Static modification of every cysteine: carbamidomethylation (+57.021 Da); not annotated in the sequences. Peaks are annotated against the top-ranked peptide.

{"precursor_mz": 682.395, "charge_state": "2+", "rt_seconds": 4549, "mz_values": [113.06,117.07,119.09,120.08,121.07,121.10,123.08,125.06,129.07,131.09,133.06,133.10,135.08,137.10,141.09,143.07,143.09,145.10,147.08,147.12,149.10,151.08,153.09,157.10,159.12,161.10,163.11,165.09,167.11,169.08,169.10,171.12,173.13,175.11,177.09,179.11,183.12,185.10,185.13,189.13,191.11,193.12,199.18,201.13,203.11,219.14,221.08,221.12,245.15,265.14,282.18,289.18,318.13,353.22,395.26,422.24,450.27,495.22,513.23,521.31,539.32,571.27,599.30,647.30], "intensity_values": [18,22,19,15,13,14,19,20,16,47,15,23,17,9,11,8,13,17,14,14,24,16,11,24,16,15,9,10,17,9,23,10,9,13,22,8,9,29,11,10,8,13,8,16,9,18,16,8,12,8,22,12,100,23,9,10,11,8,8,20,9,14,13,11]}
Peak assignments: y(2) at 221.08; y(3) at 318.13; y(6) at 599.30; b(4) at 395.26; a(2) at 199.18
Interpretation: LLPALASVPALPSD [uncertain, 60%]

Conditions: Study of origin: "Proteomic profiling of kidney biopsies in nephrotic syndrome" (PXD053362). The sample comes from Homo sapiens. The digest was prepared with trypsin. MS2 spectra: HCD, acquired on Orbitrap Exploris 480.